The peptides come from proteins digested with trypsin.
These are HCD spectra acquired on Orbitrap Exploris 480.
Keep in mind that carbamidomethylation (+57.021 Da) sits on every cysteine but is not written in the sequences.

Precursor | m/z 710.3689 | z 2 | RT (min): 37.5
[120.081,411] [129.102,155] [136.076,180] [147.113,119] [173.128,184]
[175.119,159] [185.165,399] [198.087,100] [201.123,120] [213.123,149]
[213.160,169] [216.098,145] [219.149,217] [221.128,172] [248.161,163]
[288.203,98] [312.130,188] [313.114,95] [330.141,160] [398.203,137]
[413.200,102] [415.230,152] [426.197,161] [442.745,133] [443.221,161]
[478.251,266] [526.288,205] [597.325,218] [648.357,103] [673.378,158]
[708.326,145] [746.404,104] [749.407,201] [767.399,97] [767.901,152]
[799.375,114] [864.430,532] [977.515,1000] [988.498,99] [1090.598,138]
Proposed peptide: GGTNILDTAVTETK (high, 99%)
Molecular formula: C59H102N16O24
Monoisotopic mass: 1418.7253 Da
Error: -1.4 ppm
Intensity explained: 53%
Bond coverage: 9 of 13
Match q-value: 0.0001
Observed mass: 1418.723 Da
Order taken from the database: G1-T3, A9-V10, T11-E12
Fragment annotation: 129.102 [y(1)-H2O], 147.113 [y(1)], 173.128 [int(VT-CO)], 198.087 [b(3)-H2O], 201.123 [int(VT)], 216.098 [b(3)], 248.161 [y(2)], 312.130 [b(4)-H2O], 313.114 [b(4)-NH3], 330.141 [b(4)], 415.230 [a(5)], 426.197 [b(5)-NH3], 443.221 [b(5)], 478.251 [y(4)], 648.357 [y(6)], 749.407 [y(7)], 864.430 [y(8)], 977.515 [y(9)], 1090.598 [y(10)]